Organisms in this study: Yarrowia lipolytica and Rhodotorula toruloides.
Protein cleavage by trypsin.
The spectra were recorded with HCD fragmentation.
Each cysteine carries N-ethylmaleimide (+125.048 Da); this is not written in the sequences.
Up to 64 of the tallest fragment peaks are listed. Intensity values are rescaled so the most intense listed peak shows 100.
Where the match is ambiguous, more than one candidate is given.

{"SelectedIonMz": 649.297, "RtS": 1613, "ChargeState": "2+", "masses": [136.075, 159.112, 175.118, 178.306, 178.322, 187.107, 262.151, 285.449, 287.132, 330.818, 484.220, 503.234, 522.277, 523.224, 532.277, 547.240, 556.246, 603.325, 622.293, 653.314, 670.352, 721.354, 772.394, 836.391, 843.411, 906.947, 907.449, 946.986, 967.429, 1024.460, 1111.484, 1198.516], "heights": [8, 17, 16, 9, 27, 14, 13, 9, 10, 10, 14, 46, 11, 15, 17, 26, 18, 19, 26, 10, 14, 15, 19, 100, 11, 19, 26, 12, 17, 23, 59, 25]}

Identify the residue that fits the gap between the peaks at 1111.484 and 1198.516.
The difference is 87.032, which corresponds to serine (S), residue mass 87.032.

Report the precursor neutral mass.
M = (m/z − 1.00728) × 2 = 1296.579 Da.

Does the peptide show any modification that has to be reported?
Yes, the peptide carries oxidation on M9.

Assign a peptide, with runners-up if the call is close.
VSSGMGEQM[Oxidation]LSR
How sure: 0.99

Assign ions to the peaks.
a2+ = 159.112 | y1+ = 175.118 | b2+ = 187.107 | y2+ = 262.151 | y8++ = 484.220 | y10-H2O++ = 547.240 | y10++ = 556.246 | y7-CH4SO+ = 772.394 | y7+ = 836.391 | y8+ = 967.429 | y9+ = 1024.460 | y10+ = 1111.484 | y11+ = 1198.516

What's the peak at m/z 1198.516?
m/z 1198.516: y11+, the last 11 residues (SSGMGEQMLSR), charge 1+.

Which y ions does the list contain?
y1, y2, y7, y8, y9, y10 and y11.